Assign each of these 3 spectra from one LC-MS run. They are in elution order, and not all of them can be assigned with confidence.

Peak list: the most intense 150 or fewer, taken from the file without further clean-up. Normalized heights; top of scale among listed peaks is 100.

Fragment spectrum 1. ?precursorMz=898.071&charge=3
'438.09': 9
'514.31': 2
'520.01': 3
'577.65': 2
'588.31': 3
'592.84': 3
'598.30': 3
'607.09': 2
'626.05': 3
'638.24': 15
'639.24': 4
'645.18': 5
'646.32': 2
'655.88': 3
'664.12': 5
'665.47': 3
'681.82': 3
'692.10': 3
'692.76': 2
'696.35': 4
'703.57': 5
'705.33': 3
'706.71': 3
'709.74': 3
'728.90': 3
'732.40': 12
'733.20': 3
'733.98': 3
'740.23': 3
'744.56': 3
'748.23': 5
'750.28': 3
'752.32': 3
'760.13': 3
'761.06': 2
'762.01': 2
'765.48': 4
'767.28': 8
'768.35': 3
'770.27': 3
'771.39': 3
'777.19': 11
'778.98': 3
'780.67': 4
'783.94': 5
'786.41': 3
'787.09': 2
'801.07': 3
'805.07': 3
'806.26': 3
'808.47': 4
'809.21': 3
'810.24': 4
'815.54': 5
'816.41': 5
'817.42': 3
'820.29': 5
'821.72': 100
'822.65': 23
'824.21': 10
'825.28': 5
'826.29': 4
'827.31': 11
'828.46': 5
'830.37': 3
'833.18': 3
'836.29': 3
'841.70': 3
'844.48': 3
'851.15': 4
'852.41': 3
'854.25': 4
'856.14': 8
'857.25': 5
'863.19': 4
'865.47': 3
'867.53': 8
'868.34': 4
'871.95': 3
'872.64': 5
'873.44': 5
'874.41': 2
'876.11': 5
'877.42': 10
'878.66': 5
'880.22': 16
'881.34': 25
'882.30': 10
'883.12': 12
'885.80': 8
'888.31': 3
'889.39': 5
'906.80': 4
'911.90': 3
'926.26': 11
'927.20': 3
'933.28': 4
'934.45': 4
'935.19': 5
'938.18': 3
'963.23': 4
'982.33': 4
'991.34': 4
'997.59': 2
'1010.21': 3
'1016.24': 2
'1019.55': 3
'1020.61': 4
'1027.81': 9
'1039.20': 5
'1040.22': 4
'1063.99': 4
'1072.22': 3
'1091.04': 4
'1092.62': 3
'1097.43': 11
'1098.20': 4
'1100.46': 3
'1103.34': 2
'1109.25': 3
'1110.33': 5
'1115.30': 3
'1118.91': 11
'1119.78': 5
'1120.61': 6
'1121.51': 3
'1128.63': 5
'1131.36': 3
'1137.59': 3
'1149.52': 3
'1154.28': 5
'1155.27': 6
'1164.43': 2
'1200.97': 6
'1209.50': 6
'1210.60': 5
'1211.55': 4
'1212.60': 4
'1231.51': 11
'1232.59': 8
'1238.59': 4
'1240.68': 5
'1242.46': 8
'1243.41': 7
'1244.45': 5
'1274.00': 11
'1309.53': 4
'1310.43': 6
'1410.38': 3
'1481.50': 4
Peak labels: y4 (438.09) | y6 (638.24) | y7 (767.28) | y8 (824.21) | y9 (881.34) | y10 (982.33) | y19^2 (880.22) | b6 (645.18) | b8 (933.28) | b12 (1309.53) | b14 (1481.50) | b16^2 (827.31) | b21^2 (1027.81) | b26^2 (1274.00) | y25-18^2 (1231.51) | b14-18^2 (732.40) | b23-18^2 (1118.91) | a7 (777.19) | b19-18^2 or b19-17^2 (926.26) | y6+i (639.24) | b6+i (646.32) | y7+i (768.35) | y8+i (825.28) | y9+i (882.30)
Proposed sequence: VIPGFMC[+57.0215]QGGDFTAGN[+0.9840]GTGGESIYGAK
Confidence: moderate, 75%
Close rivals: VIPGFMC[+57.0215]Q[+0.9840]GGDFTAGNGTGGESIYGAK, very low, 20%
The peaks do not settle the modification site.

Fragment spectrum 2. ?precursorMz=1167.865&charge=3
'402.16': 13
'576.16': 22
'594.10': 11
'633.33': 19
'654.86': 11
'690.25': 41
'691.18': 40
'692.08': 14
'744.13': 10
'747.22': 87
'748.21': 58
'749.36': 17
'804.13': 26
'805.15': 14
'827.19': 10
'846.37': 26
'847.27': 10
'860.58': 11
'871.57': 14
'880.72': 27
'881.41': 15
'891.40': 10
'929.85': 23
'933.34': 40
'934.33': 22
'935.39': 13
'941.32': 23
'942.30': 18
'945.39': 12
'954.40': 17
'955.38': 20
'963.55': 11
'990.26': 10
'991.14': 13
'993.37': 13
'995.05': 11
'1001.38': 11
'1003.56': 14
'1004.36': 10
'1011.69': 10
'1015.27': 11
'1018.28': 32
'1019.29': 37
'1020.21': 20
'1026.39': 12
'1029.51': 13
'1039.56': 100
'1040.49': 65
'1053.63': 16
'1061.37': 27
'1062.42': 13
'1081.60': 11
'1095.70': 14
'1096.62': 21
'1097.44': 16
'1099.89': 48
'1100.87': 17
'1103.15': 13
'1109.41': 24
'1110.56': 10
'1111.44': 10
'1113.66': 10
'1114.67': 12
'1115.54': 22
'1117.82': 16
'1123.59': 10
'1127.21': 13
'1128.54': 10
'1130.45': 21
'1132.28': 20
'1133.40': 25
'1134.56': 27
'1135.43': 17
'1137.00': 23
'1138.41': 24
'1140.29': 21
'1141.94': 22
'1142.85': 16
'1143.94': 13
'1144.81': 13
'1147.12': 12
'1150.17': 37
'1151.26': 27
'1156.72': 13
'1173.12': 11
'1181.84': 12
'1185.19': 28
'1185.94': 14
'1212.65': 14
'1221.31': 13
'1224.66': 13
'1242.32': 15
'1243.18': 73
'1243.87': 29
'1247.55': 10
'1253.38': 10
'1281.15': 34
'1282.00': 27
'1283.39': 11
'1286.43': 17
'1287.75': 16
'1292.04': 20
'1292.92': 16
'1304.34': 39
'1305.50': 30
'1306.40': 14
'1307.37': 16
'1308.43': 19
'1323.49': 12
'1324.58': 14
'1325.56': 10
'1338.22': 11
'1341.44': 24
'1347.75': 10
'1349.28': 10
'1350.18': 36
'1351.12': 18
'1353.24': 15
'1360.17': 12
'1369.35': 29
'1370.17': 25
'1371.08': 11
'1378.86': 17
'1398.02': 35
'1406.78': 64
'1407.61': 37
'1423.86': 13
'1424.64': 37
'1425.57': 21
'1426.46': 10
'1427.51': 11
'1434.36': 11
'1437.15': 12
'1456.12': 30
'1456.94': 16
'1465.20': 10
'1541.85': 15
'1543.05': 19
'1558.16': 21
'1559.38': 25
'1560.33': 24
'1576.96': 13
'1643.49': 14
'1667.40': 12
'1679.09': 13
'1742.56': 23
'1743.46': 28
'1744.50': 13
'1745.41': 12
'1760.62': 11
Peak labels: y4 (402.16) | y6 (576.16) | y7 (633.33) | y8 (690.25) | y9 (747.22) | y10 (846.37) | y11 (933.34) | y12 (1061.37) | y14 (1323.49) | y19^2 (929.85) | y22^2 (1099.89) | y23^2 (1156.72) | y24^2 (1185.19) | y26^2 (1292.04) | y29^2 (1456.12) | b7 (804.13) | b9 (1018.28) | b10 (1133.40) | b12 (1304.34) | b26^2 (1406.78) | b12-18 (1286.43) | b7+i (805.15) | y10+i (847.27) | y11+i (934.33) | y12+i (1062.42) | b12+i (1305.50)
Proposed sequence: DTDEMVLDVDGNPLEVGSEYYVQSVGGGSSSPAK
Confidence: very high, 99%
Formula: C148H229N37O59S; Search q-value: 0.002

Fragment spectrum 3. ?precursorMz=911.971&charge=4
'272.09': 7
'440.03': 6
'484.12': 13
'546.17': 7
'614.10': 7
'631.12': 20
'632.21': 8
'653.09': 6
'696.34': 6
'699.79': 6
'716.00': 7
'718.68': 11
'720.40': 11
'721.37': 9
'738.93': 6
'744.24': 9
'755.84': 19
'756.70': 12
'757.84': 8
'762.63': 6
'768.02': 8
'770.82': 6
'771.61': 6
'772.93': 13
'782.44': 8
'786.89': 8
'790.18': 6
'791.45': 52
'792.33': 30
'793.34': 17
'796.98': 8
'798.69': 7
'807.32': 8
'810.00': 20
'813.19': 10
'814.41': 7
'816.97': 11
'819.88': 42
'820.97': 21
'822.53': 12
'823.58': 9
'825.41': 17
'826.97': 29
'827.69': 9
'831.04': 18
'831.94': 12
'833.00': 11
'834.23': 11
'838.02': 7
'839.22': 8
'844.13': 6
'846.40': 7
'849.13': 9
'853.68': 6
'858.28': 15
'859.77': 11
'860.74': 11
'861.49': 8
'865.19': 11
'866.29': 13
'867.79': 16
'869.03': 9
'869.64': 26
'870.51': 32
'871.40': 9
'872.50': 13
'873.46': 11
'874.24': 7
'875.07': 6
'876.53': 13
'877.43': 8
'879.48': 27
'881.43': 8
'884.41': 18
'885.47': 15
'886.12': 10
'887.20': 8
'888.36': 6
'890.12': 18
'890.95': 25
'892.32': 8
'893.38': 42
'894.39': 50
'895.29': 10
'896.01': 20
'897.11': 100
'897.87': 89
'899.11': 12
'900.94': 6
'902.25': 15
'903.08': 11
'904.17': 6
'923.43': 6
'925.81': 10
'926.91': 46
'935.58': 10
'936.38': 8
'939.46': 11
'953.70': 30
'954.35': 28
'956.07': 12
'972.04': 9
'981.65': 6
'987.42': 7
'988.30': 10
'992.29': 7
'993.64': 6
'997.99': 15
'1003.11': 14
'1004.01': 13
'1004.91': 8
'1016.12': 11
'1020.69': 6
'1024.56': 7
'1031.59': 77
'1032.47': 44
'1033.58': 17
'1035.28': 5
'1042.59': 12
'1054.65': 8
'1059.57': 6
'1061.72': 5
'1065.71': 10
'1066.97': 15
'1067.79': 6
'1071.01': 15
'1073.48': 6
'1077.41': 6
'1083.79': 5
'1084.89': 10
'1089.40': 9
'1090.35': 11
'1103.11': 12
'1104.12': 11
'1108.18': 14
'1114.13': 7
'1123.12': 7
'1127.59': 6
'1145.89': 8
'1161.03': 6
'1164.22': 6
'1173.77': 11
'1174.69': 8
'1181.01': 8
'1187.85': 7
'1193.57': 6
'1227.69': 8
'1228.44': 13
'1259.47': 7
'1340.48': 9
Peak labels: y16^2 (897.11) | y17^2 (953.70) | y18^2 (1003.11) | y19^2 (1031.59) | b12 (1227.69) | b14^2 (720.40) | b16^2 (791.45) | b17^2 (819.88) | b18^2 (869.64)
Proposed sequence: AIM[+15.9949]LADMAHISGLVAAGVIPSPFDYADIVTTTTHK picked at isotope +2
Confidence: low, 60%
Close rivals: AIMLADM[+15.9949]AHISGLVAAGVIPSPFDYADIVTTTTHK picked at isotope +2, very low, 30%
The peaks do not settle the modification site.

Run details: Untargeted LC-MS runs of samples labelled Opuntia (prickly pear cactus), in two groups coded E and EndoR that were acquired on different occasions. Digestion enzyme: trypsin. The technique used to fragment the peptides was CID. Expect fragment mass errors of up to 0.5 m/z.